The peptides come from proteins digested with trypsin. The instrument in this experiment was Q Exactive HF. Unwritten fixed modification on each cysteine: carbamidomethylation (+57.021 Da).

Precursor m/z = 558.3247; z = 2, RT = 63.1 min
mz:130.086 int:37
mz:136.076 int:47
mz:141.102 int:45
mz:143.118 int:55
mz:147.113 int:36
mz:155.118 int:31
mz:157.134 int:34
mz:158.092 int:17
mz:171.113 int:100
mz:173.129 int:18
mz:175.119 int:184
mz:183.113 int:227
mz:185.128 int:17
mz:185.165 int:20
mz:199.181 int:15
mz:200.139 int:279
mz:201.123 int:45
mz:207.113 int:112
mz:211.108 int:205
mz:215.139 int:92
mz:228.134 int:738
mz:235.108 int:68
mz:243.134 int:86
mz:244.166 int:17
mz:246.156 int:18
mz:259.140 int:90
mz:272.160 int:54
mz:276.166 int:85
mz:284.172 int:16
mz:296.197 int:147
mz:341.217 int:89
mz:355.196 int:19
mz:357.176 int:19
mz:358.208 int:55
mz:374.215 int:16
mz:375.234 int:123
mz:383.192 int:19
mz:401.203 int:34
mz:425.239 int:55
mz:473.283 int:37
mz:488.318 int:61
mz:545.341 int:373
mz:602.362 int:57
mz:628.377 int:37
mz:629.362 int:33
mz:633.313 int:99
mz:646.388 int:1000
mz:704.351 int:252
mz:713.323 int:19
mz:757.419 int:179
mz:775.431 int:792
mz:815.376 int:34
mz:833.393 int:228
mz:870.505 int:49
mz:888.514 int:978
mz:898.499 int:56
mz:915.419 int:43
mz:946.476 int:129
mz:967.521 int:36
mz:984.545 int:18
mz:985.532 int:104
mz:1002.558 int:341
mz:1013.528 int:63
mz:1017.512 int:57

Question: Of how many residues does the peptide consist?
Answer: Residue count: 10.

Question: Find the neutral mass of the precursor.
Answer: 1114.635 Da, found by subtracting 1.00728 from the m/z and multiplying the difference by 2.

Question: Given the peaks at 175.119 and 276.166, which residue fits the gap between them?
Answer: The spacing comes out at 101.047. That corresponds to threonine (T), residue mass 101.048.

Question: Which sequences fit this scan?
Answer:
* INLETGIVTR - 0.99

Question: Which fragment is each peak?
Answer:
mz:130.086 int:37 unknown
mz:136.076 int:47 unknown
mz:141.102 int:45 unknown
mz:143.118 int:55 unknown
mz:147.113 int:36 unknown
mz:155.118 int:31 unknown
mz:157.134 int:34 unknown
mz:158.092 int:17 y1-17
mz:171.113 int:100 unknown
mz:173.129 int:18 internal-VT-28
mz:175.119 int:184 y1
mz:183.113 int:227 internal-VT-18
mz:185.128 int:17 unknown
mz:185.165 int:20 unknown
mz:199.181 int:15 unknown
mz:200.139 int:279 a2
mz:201.123 int:45 internal-VT
mz:207.113 int:112 unknown
mz:211.108 int:205 b2-17
mz:215.139 int:92 internal-LE-28
mz:228.134 int:738 b2
mz:235.108 int:68 unknown
mz:243.134 int:86 internal-LE
mz:244.166 int:17 unknown
mz:246.156 int:18 unknown
mz:259.140 int:90 y2-17
mz:272.160 int:54 internal-TGI
mz:276.166 int:85 y2
mz:284.172 int:16 unknown
mz:296.197 int:147 unknown
mz:341.217 int:89 b3
mz:355.196 int:19 unknown
mz:357.176 int:19 internal-NLE
mz:358.208 int:55 y3-17
mz:374.215 int:16 unknown
mz:375.234 int:123 y3
mz:383.192 int:19 unknown
mz:401.203 int:34 internal-LETG
mz:425.239 int:55 unknown
mz:473.283 int:37 unknown
mz:488.318 int:61 y4
mz:545.341 int:373 y5
mz:602.362 int:57 unknown
mz:628.377 int:37 y6-18
mz:629.362 int:33 y6-17
mz:633.313 int:99 unknown
mz:646.388 int:1000 y6
mz:704.351 int:252 unknown
mz:713.323 int:19 unknown
mz:757.419 int:179 y7-18
mz:775.431 int:792 y7
mz:815.376 int:34 unknown
mz:833.393 int:228 unknown
mz:870.505 int:49 y8-18
mz:888.514 int:978 y8
mz:898.499 int:56 unknown
mz:915.419 int:43 unknown
mz:946.476 int:129 unknown
mz:967.521 int:36 unknown
mz:984.545 int:18 y9-18
mz:985.532 int:104 y9-17
mz:1002.558 int:341 y9
mz:1013.528 int:63 unknown
mz:1017.512 int:57 unknown
Likely also present: VALEACVQAR [z=2] - b2 171.113, y2 246.156, y3 374.215, y4 473.283, y5 633.313, y6 704.351, y7 833.393, y8 946.476, y9 1017.512